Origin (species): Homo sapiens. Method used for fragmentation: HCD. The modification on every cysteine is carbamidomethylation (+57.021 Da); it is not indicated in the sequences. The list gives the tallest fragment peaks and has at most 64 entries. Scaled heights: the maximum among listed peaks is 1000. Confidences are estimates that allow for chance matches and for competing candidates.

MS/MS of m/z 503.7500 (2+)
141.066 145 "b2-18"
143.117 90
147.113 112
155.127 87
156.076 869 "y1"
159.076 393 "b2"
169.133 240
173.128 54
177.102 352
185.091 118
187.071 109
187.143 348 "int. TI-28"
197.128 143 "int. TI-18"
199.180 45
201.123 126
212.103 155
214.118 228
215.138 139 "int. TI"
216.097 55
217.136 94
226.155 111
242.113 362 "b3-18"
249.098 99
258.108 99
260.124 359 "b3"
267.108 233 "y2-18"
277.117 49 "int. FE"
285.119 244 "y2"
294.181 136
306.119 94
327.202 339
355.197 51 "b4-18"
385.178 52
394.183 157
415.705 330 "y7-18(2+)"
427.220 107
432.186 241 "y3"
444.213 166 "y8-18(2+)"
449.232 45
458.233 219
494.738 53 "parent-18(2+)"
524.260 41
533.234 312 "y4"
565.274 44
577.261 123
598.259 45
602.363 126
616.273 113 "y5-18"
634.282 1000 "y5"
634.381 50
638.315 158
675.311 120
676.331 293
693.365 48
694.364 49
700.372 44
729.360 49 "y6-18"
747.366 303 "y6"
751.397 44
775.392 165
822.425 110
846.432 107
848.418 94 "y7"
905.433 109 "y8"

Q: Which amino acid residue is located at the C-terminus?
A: Histidine (H)

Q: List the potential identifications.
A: TGTITTFEH
Match confidence: 90%
Other candidates: none

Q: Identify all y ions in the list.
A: y1, y2, y3, y4, y5, y6, y7 and y8.

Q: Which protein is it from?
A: Elongation factor 2 (EEF2, P13639), residues 482 to 490.